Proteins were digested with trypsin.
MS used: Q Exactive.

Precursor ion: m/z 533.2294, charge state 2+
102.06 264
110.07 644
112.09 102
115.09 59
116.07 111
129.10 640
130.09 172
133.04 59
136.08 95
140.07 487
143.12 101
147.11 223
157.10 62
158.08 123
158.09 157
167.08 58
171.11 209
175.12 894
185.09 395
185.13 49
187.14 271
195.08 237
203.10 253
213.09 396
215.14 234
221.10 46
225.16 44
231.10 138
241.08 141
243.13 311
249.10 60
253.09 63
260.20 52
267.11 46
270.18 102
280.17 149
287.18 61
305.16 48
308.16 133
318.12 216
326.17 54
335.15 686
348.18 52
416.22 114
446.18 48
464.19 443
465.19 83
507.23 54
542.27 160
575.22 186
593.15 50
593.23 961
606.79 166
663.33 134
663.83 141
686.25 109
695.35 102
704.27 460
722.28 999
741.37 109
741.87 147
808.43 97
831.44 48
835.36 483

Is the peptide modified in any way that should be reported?
Yes, namely carbamidomethylation on C7.

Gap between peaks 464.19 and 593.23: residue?
Measured gap 129.04 versus residue mass 129.04: a match to glutamate (E).

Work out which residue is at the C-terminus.
R = arginine.

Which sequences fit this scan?
ETLEEEC(cam)R
Estimated probability: 99%
Lower-ranked matches: none in contention

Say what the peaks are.
m/z 102.06: a1
m/z 112.09: immonium R-NH3
m/z 133.04: immonium C(cam)
m/z 158.09: y1-NH3
m/z 175.12: y1
m/z 187.14: internal TL-CO
m/z 203.10: a2
m/z 213.09: b2-H2O
m/z 215.14: internal TL
m/z 231.10: b2
m/z 243.13: internal LE
m/z 318.12: y2-NH3
m/z 326.17: b3-H2O
m/z 335.15: y2
m/z 446.18: y3-H2O
m/z 464.19: y3
m/z 575.22: y4-H2O
m/z 593.23: y4
m/z 704.27: y5-H2O
m/z 722.28: y5
m/z 835.36: y6

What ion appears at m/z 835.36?
Identity of m/z 835.36: y6 - the last 6 residues (LEEECR), charge 1+.